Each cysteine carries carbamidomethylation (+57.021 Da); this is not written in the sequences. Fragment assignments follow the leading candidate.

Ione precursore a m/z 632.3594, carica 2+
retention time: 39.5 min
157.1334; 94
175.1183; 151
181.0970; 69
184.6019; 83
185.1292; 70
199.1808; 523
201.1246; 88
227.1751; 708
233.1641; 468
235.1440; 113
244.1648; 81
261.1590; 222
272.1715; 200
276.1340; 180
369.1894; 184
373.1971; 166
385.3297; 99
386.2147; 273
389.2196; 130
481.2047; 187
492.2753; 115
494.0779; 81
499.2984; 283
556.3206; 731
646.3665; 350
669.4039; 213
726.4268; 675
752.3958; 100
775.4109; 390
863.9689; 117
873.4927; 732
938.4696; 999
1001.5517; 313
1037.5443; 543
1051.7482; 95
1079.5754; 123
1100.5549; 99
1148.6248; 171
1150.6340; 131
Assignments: [(175.12, "y1"), (386.21, "y3"), (499.30, "y4"), (646.37, "y5"), (775.41, "y6"), (938.47, "y7"), (1037.54, "y8"), (1150.63, "y9"), (227.18, "b2"), (369.19, "y3-NH3"), (199.18, "a2")]
Peptide call: LLVYEFLPNR, 99%
PTMs: none; Elemental formula: C61H94N14O15; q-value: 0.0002; Measured neutral mass: 1262.704 Da; Order taken from the database: P8-N9
Looks chimeric with: IFQFGLGGGIPR (2+, m/z 631.36): b2 261.16, y2 272.17, b3 389.22, y6 556.32, y7 669.40, y8 726.43, y9 873.49, y10 1001.55, y11 1148.62

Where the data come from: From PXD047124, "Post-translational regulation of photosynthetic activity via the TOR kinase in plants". Sampled organism(s): Nicotiana benthamiana. The peptides come from proteins digested with trypsin. The instrument was Q Exactive, and the fragmentation method was HCD.